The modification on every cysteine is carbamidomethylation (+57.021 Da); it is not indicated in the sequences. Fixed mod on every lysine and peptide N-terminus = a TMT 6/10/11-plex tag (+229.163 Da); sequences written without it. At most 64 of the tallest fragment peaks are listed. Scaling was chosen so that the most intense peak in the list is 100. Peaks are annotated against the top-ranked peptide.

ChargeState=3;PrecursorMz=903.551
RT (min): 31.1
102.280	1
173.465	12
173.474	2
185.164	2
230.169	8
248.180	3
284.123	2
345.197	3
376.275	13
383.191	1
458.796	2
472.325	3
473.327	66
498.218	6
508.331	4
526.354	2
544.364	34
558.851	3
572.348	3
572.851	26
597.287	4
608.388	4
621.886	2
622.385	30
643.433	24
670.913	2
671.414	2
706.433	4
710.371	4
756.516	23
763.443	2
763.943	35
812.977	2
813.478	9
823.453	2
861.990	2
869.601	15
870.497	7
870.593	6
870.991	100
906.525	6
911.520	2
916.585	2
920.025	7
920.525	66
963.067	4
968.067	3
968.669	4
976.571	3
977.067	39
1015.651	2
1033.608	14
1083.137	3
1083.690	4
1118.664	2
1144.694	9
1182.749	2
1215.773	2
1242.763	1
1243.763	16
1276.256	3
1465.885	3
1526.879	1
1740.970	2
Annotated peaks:
- 376.28: y1 +K
- 473.33: y2 +P
- 544.36: y3 +A
- 643.43: y4 +V
- 756.52: y5 +L
- 869.60: y6 +I
- 968.67: y7 +V
- 1083.69: y8 +D
- 1465.89: y12
- 345.20: b1 +D
- 916.59: b4 +LTK
- 458.80: b4++
- 1015.65: b5 +V
- 508.33: b5++
- 1144.69: b6 +E
- 572.85: b6++
- 1243.76: b7 +V
- 622.39: b7++
- 670.91: b8++ +P
- 706.43: b9++ +A
- 1526.88: b10 +D
- 763.94: b10++
- 813.48: b11++ +V
- 1740.97: b12 +D
- 870.99: b12++
- 920.53: b13++ +V
- 977.07: b14++ +I
- 1033.61: b15++ +L
- 1083.14: b16++ +V
- 1118.66: b17++ +A
- 526.35: y3-H2O
- 861.99: b12-H2O++
- 911.52: b13-H2O++
- 968.07: b14-H2O++
- 1215.77: a7
- 284.12: internal PAD
- 383.19: internal VPAD
- 498.22: internal PADVD
- 597.29: internal PADVDV
- 230.17: cleaved tag
- 671.41: b8++ 13C
Interpretation: DLTKVEVPADVDVILVAPK
P(correct): 99%
Backbone bonds with an ion: 16 of 18
Stretches of unproven order: L2-K4

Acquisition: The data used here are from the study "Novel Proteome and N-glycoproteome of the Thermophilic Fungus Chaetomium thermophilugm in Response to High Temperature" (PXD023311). Organism: Thermochaetoides thermophila. Conditions of this sample: strain: CGMCC 3.17990; material: mycelium; medium: CCM medium; time: 3 days growth; temperature: 30, 50 and 55 °C mixed in one TMT set; fraction: 5. The digestion used trypsin. The measurements used Q Exactive Plus as the mass spectrometer and HCD for fragmentation.